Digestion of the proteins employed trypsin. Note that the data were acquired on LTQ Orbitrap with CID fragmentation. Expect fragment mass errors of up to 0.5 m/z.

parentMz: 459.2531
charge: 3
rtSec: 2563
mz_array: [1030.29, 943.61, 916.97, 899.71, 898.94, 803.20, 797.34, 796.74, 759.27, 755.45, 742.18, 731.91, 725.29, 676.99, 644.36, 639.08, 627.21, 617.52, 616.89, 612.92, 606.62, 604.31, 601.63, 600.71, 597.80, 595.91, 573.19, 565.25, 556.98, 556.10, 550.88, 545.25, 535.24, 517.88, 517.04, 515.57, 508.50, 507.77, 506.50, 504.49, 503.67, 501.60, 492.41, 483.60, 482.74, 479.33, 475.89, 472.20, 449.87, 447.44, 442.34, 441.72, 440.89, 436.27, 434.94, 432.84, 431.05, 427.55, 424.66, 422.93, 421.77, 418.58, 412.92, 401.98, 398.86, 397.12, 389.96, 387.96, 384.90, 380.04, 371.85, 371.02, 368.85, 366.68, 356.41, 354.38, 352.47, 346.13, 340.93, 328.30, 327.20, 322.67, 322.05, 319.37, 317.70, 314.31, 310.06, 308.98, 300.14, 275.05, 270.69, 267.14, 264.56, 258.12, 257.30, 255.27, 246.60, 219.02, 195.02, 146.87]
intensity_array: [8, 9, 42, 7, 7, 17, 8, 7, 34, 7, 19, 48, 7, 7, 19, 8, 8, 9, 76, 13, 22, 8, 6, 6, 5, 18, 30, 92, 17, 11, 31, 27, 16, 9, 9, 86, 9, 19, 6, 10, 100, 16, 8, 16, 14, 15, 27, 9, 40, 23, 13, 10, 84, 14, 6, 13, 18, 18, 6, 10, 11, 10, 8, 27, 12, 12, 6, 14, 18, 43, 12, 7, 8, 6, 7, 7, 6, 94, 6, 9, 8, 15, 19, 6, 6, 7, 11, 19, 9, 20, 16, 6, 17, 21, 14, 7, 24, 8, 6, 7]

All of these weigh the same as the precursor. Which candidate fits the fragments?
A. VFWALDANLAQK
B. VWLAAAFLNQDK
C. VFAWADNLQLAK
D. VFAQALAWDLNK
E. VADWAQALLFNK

The answer is A. Ion matches (b and y): 20 for A, 9 for B, 7 for C, 5 for D and 5 for E.

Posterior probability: 0.99
Marked peaks: 346.13 = y3, 565.25 = y10^2, 515.57 = b9^2, 380.04 = y7^2, 759.27 = y7, 550.88 = b10^2, 573.19 = y5, 275.05 = y2, 644.36 = y6, 803.20 = b7, 322.67 = y6^2, 472.20 = y9^2, 219.02 = a2, 639.08 = y11^2, 1030.29 = b9, 146.87 = y1, 366.68 = b6^2